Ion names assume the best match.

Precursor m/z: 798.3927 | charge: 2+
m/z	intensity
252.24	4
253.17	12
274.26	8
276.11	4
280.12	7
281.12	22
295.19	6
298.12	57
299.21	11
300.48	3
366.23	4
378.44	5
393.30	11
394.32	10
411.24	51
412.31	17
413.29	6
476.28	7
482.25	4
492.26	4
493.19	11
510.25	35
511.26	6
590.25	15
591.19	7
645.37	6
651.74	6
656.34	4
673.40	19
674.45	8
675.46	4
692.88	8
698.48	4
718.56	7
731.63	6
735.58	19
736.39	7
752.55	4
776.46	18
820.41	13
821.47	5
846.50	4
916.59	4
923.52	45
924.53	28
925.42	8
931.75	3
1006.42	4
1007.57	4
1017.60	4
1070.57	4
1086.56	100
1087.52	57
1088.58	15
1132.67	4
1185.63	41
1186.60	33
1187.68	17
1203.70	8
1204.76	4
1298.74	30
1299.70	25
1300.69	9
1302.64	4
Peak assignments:
* 276.11 = y2 +TR
* 476.28 = y4 +SL
* 590.25 = y5 +N
* 776.46 = y6 +W
* 923.52 = y7 +F
* 1086.56 = y8 +Y
* 1185.63 = y9 +V
* 1298.74 = y10 +L
* 718.56 = y11++ +H
* 298.12 = b2 +C[+57.0215]H
* 411.24 = b3 +L
* 510.25 = b4 +V
* 673.40 = b5 +Y
* 820.41 = b6 +F
* 1006.42 = b7 +W
* 280.12 = b2-H2O
* 281.12 = b2-NH3
* 393.30 = b3-H2O
* 492.26 = b4-H2O
* 656.34 = b5-NH3
* 1302.64 = b10-H2O
* 482.25 = a4
* 645.37 = a5
* 412.31 = b3 iso1
* 511.26 = b4 iso1
* 591.19 = y5 iso1
* 674.45 = b5 iso1
* 821.47 = b6 iso1
* 924.53 = y7 iso1
* 1087.52 = y8 iso1
* 1186.60 = y9 iso1
* 1299.70 = y10 iso1
Peptide: C[+57.0215]HLVYFWNSLTR (firm, 99%)
Formula: C74H106N20O18S | Calculated monoisotopic mass: 1594.7715 Da | Matched intensity: 76% | Cleavages seen: 9 of 11 | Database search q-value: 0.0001 | Measured neutral mass: 1594.771 Da | Residues whose order the peaks leave open: S9-L10, T11-R12

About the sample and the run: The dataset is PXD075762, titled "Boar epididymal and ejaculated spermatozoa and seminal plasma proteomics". Sample species: Sus scrofa domesticus. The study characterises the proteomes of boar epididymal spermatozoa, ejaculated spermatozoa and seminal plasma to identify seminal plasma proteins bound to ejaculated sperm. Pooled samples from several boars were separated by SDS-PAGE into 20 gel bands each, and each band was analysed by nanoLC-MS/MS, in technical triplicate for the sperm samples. SDS protein extraction, SDS-PAGE (4-20%) cut into 20 bands, in-gel digestion, C18 zip-tip cleanup; nanoLC (PepMap C18 50 cm, 90 min gradient) on LTQ Orbitrap Velos, positive DDA top-20 CID. enzyme=trypsin. Fragmentation by CID; spectra measured on LTQ Orbitrap Velos. The fragment scans are low resolution (about ±0.5 m/z).